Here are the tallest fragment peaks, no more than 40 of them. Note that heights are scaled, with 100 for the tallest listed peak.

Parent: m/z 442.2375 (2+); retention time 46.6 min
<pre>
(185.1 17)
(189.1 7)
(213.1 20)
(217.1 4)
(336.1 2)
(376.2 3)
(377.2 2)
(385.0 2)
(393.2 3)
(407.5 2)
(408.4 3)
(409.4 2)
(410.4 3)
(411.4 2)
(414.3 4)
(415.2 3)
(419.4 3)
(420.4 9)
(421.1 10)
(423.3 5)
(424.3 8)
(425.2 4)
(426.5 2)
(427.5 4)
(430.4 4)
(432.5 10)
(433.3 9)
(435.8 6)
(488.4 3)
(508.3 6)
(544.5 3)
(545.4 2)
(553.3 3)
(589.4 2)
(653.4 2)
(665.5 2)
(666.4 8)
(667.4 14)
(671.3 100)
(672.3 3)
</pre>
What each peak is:
mz,ion
393.2,y3 +AFR
508.3,y4 +D
671.3,y5 +Y
213.1,b2 +VI
653.4,y5-H2O
185.1,a2
672.3,y5+i
Sequence: VIYDAFR (90%)
Modifications: none
Precursor mass error: +0.6 ppm
Matched intensity: 50%
Source protein: Radical SAM-superfamily protein (CD630_11580, Q18B18)
Position in protein: 517-523
Species: Clostridioides difficile
Observed mass: 882.460 Da
Residues whose order the peaks leave open: V1-I2, A5-R7

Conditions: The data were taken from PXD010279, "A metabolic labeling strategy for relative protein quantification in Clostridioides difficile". The sample derives from Clostridioides difficile 630. The study establishes 15N metabolic labeling for relative protein quantification in Clostridioides difficile 630Δerm. Cytosolic proteomes of cells grown in complex medium (BHI) and two minimal media (CDMM, CDCM), harvested in late exponential and early stationary phase in biological triplicates, were spiked with a 15N-labelled heavy standard and compared with label-free quantification (NSAF, LFQ). Sample conditions: strain: 630Δerm; material: cells; extract: cytosolic protein fraction; medium: brain heart infusion (BHI) complex medium; time: early stationary phase; internal standard: 15N-labelled cells grown on 15N-CDCM. The proteins had been digested by trypsin. Run on LTQ Orbitrap Velos, fragmented with CID. Fragment m/z values are accurate only to about 0.5.